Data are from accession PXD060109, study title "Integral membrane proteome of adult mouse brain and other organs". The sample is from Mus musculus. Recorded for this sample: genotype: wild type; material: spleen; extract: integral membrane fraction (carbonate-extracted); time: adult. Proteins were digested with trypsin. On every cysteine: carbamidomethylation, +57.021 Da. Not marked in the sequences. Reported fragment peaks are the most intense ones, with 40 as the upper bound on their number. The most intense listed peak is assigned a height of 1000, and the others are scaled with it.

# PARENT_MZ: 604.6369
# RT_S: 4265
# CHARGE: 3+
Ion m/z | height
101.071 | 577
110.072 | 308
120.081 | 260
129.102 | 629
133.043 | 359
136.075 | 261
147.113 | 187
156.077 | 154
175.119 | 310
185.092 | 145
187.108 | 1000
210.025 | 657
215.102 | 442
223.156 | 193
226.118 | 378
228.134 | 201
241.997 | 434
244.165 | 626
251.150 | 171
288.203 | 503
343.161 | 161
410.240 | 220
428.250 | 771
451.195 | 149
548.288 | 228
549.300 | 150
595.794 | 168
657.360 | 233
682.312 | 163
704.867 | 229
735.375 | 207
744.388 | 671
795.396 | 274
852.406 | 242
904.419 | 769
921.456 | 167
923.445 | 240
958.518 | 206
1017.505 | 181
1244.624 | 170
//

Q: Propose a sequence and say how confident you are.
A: DVQPQGGLLCSTQPSPK (confidence 99%)

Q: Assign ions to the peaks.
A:
101.071 imm. Q
129.102 y1-H2O
133.043 imm. C(cam)
147.113 y1
185.092 PS internal
187.108 a2
215.102 b2
226.118 QP internal
228.134 VQ internal
244.165 y2
343.161 b3
410.240 y4-H2O
428.250 y4
657.360 y6
682.312 b7
735.375 y14(2+)
744.388 y7
795.396 b8
904.419 y8
1017.505 y9
1244.624 y12

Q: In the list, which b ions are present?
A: b2, b3, b7 and b8.

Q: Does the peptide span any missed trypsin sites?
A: None present.